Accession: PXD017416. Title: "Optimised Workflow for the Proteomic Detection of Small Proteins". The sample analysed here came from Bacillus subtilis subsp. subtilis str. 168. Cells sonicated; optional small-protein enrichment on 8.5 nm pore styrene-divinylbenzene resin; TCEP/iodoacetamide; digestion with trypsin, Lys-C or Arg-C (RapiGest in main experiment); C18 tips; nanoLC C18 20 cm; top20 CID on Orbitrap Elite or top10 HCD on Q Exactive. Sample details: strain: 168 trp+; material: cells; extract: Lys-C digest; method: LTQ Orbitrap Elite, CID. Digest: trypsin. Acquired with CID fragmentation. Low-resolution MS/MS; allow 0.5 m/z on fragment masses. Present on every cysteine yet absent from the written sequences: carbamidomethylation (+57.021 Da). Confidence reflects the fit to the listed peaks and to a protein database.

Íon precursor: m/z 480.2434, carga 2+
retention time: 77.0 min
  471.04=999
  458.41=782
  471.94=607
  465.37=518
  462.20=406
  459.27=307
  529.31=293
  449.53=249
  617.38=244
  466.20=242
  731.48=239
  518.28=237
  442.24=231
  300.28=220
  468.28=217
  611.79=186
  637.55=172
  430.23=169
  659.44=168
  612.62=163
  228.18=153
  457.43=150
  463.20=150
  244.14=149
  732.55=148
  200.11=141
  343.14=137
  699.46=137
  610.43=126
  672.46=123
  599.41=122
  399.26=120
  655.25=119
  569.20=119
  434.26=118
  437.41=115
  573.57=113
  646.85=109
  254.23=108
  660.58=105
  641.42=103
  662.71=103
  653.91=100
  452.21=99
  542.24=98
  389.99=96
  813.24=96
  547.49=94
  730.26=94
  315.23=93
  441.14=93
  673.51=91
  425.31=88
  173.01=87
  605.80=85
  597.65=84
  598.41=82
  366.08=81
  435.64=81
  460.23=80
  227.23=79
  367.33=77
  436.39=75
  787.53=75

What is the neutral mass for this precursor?
958.472 Da = 2 × (m/z − 1.00728).

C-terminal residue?
N = asparagine.

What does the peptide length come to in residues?
9 amino acid residues.

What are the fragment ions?
y5: 518.28
y6 +V: 617.38
y8 +AV: 787.53
b1 +(carb)-E: 173.01
b2 +A: 244.14
b3 +V: 343.14
b4 +V: 442.24
b5 +S: 529.31
b7 +VA: 699.46
b2-17: 227.23
a3: 315.23
p-18^2: 471.04

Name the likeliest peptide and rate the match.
{"(carb)-EAVVSVAQN": 0.90}